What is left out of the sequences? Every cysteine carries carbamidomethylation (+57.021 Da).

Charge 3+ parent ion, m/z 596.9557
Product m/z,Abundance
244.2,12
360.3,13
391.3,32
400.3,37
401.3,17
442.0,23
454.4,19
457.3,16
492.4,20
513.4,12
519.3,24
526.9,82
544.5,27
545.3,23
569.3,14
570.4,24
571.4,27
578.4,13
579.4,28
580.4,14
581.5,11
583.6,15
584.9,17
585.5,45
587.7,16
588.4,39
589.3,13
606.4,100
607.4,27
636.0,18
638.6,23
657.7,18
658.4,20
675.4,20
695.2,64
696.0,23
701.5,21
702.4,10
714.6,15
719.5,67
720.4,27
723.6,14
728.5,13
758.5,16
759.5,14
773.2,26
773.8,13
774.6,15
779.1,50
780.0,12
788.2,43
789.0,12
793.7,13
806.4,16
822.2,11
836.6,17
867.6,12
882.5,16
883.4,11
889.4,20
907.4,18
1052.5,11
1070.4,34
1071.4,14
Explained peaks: [(606.4, "y5"), (526.9, "b9-H2O²⁺"), (719.5, "y6"), (779.1, "y13-H2O²⁺"), (788.2, "y13²⁺"), (1070.4, "b9"), (391.3, "y3"), (607.4, "y5 M+1"), (720.4, "y6 M+1"), (544.5, "b5"), (519.3, "y4"), (442.0, "y7²⁺"), (701.5, "y6-H2O"), (675.4, "b6"), (492.4, "y8²⁺"), (454.4, "b8²⁺"), (636.0, "b11²⁺"), (907.4, "b8"), (806.4, "b7"), (882.5, "y7"), (457.3, "b4"), (723.6, "y12²⁺"), (1071.4, "b9 M+1"), (244.2, "y2"), (822.2, "b14²⁺"), (883.4, "y7 M+1"), (702.4, "y6-H2O M+1")]
Best hit: VDELSMMTYLSQFPK
ID confidence: 99%
PTMs: none
Theoretical neutral mass: 1787.8474 Da
Precursor error: -1.2 ppm
Bonds covered: 13 of 14
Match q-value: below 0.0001
Observed mass: 1787.845 Da

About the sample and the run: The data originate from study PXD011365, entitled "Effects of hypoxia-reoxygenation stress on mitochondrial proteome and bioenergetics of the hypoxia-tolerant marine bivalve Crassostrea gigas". The sample material stems from Magallana gigas. Sample details: material: gill mitochondria; extract: phosphoprotein-enriched mitochondrial proteins. Digestion was done with trypsin. MS2 resolution: low (0.5 m/z tolerance).